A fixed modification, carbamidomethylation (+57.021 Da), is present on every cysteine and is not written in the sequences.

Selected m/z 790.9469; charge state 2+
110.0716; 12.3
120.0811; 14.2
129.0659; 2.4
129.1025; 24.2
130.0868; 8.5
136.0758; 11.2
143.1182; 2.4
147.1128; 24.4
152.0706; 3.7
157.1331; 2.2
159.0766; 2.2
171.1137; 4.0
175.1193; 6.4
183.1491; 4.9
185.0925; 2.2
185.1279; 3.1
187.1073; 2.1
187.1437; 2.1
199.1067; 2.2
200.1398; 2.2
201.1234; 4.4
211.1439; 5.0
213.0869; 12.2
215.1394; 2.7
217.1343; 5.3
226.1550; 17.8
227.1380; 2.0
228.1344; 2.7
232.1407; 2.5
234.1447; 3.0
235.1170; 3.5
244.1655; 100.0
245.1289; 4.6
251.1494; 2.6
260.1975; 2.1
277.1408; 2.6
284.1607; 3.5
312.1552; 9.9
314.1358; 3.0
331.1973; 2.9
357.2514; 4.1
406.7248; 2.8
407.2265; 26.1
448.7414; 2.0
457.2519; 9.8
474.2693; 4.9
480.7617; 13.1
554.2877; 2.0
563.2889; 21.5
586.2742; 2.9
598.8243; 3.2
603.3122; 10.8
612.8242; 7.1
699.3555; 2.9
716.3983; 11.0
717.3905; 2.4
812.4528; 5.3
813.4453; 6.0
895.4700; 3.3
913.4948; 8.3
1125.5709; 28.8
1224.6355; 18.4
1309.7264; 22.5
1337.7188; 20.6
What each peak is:
y1 +K: 147.1128
y2 +P: 244.1655
y3 +I: 357.2514
b4: 586.2742
b5 +I: 699.3555
b6 +L: 812.4528
b6^2: 406.7248
b7 +T: 913.4948
b7^2: 457.2519
b9 +PD: 1125.5709
b9^2: 563.2889
b10 +V: 1224.6355
b10^2: 612.8242
b11 +I: 1337.7188
y1-H2O: 129.1025
y1-NH3: 130.0868
y2-H2O: 226.1550
y2-NH3: 227.1380
b2-NH3: 277.1408
b7-H2O: 895.4700
b7-NH3^2: 448.7414
b9-H2O^2: 554.2877
a11: 1309.7264
TP-CO internal: 171.1137
IP-CO internal: 183.1491
PD-CO internal: 185.0925
LT-CO internal: 187.1437
TP internal: 199.1067
IP internal: 211.1439
PD internal: 213.0869
LT internal: 215.1394
PDV internal: 312.1552
TPD internal: 314.1358
immonium H: 110.0716
immonium Y: 136.0758
Proposed sequence: HRYEILTPDVIPK
Confidence: very strong
Could also be: none
Chemical formula: C73H117N19O20
Calculated monoisotopic mass: 1579.8722 Da
Precursor mass error: +4.4 ppm
Share of listed intensity explained: 73%
Backbone bonds with an ion: 8 of 12
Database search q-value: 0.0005
Protein: Myosin-11 (nmy-1, Q20641)
Location: 725-737
Taxon: Caenorhabditis elegans
Order taken from the database: H1-E4, P8-D9

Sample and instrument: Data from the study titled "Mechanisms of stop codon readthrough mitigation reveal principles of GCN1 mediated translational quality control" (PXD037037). Species in the dataset: Caenorhabditis elegans and Homo sapiens. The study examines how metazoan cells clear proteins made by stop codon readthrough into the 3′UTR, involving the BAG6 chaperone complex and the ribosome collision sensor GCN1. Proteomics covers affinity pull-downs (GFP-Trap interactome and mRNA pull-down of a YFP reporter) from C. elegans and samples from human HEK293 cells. Digestion protease: trypsin. Which instrument and fragmentation? Q Exactive HF and HCD.